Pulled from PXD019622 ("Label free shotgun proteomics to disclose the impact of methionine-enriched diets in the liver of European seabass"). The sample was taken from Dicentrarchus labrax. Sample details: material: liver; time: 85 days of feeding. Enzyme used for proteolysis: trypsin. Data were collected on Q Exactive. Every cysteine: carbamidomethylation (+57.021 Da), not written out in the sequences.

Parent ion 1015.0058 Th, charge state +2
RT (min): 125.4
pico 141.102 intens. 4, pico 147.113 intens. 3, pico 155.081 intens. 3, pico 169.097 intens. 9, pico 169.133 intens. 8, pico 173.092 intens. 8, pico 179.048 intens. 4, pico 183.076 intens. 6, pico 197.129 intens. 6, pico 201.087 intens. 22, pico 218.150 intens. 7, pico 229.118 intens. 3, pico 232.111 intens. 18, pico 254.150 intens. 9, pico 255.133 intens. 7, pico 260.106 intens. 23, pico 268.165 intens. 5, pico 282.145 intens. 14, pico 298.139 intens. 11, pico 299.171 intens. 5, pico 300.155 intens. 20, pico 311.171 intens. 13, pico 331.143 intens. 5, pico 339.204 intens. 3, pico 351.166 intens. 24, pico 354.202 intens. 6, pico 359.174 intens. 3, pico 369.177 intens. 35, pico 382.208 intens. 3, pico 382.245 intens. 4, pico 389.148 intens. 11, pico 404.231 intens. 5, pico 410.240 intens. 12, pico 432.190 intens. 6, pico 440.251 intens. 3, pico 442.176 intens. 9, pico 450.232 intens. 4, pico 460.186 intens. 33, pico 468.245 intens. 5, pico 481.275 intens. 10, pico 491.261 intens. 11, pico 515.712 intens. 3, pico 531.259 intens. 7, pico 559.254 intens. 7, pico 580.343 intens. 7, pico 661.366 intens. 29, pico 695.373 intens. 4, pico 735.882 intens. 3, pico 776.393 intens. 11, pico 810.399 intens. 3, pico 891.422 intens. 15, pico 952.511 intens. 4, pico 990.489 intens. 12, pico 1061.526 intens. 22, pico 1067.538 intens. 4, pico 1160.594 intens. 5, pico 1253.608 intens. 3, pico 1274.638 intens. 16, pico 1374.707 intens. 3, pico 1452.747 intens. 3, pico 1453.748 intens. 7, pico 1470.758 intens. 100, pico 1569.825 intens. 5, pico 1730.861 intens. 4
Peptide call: EAVCVPVNVAVDDGLSWAK - secure
PTMs: only the fixed ones
Formula: C89H141N23O29S
Theoretical neutral mass: 2027.9986 Da
Precursor mass error: -0.8 ppm
Bond coverage: 15 of 18
Protein: Leucine-rich repeat-containing protein 59 (lrrc59, A0A8P4G9U0)
Residues: 276-294
Measured neutral mass: 2027.997 Da
Order not fixed by the main ion series: E1-A2, P6-V7, G14-L15
Peak annotations: 147.113 [y1], 169.133 [internal VP-CO], 173.092 [a2], 183.076 [b2-H2O], 197.129 [internal VP], 201.087 [b2], 218.150 [y2], 232.111 [internal VC-CO], 260.106 [internal VC], 282.145 [b3-H2O], 300.155 [b3], 311.171 [internal PVN], 331.143 [internal AVC], 359.174 [internal VCV], 404.231 [y3], 410.240 [internal VPVN], 432.190 [a4], 442.176 [b4-H2O], 460.186 [b4], 481.275 [internal PVNVA], 491.261 [y4], 531.259 [a5], 559.254 [b5], 580.343 [internal PVNVAV], 661.366 [y6], 735.882 [y14++], 776.393 [y7], 891.422 [y8], 990.489 [y9], 1061.526 [y10], 1160.594 [y11], 1253.608 [b12], 1274.638 [y12], 1452.747 [y14-H2O], 1470.758 [y14], 1569.825 [y15]